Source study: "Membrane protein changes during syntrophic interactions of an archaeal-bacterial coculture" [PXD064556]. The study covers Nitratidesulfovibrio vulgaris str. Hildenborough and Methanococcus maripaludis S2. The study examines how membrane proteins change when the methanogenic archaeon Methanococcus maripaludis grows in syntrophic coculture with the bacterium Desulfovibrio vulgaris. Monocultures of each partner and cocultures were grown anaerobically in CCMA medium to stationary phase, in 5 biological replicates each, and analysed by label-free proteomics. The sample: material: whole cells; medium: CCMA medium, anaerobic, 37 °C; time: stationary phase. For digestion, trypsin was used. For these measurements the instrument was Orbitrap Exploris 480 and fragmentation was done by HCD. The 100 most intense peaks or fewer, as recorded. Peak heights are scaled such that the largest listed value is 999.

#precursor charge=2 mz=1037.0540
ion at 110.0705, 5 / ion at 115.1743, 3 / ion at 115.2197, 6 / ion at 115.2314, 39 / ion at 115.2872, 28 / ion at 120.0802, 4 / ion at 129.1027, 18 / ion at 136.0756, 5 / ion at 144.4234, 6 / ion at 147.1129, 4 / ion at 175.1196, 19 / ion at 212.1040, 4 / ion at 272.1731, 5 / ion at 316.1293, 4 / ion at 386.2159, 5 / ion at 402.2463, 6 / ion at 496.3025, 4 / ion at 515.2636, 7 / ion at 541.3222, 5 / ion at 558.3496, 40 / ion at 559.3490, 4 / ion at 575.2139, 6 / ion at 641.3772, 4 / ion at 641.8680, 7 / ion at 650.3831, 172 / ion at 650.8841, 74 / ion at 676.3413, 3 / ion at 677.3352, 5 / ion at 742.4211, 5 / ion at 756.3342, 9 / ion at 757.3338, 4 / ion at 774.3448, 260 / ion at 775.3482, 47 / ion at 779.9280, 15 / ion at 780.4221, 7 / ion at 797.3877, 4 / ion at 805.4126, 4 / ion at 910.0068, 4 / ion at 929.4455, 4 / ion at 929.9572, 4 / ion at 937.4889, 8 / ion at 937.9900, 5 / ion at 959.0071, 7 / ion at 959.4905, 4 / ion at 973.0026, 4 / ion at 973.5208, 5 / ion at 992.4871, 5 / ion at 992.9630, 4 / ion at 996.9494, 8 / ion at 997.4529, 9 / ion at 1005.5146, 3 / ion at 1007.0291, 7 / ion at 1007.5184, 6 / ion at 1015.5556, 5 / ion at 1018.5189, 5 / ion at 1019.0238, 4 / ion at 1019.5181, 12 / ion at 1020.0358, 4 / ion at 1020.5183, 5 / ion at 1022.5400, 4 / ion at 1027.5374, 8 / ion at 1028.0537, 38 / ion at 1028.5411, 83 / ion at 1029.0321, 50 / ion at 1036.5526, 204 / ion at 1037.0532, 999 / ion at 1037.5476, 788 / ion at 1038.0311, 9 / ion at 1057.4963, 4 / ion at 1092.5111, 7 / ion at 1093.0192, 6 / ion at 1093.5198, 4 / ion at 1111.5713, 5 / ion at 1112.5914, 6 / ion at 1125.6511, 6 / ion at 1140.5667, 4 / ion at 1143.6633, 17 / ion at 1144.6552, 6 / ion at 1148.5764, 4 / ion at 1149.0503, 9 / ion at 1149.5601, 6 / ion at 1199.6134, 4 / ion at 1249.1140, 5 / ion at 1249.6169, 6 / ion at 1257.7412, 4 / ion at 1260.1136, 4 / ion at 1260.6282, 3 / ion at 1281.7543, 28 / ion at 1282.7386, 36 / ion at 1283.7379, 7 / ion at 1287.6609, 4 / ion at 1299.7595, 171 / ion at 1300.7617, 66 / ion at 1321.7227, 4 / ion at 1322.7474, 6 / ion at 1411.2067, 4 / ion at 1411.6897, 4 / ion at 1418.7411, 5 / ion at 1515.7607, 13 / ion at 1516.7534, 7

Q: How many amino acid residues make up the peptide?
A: It has 18 residues.

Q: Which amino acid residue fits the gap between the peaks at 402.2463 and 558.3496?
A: The observed gap, 156.1033, agrees with the residue mass of arginine (R), 156.1011.

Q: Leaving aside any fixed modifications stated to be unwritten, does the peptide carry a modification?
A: No, nothing to report.

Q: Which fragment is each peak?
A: 175.1196 [y1+ +R] | 402.2463 [y3+ +IN] | 558.3496 [y4+ +R] | 1299.7595 [y11+] | 650.3831 [y11++] | 779.9280 [y14++ +SGD] | 937.4889 [y16++ +WE] | 973.0026 [y17++ +A] | 386.2159 [b3+ +KAW] | 515.2636 [b4+ +E] | 774.3448 [b7+ +SGD] | 1140.5667 [b11+] | 1287.6609 [b12+ +F] | 1515.7607 [b14+ +ID] | 541.3222 [y4-NH3+] | 1015.5556 [y8-NH3+] | 1281.7543 [y11-H2O+] | 1282.7386 [y11-NH3+] | 641.3772 [y11-H2O++] | 641.8680 [y11-NH3++] | 756.3342 [b7-H2O+] | 1028.0537 [precursor-H2O++] | 1028.5411 [precursor-NH3++] | 1037.0532 [precursor++] | 316.1293 [internal WE] | 120.0802 [imm. F] | 559.3490 [y4+ M+1] | 650.8841 [y11++ M+1] | 757.3338 [b7-H2O+ M+1] | 775.3482 [b7+ M+1] | 937.9900 [y16++ M+1] | 1037.5476 [precursor++ M+1] | 1283.7379 [y11-NH3+ M+1] | 1300.7617 [y11+ M+1] | 1516.7534 [b14+ M+1]

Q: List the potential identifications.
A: KAWESGDPGIVFIDRINR
Posterior probability: 99%
Other contenders: none

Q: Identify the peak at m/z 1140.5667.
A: mz=1140.5667; ion=b11+; description=the first 11 residues (KAWESGDPGIV), charge 1+

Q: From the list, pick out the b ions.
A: b3, b4, b7, b11, b12 and b14.

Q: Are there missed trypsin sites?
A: 2 missed: after K1 and R15.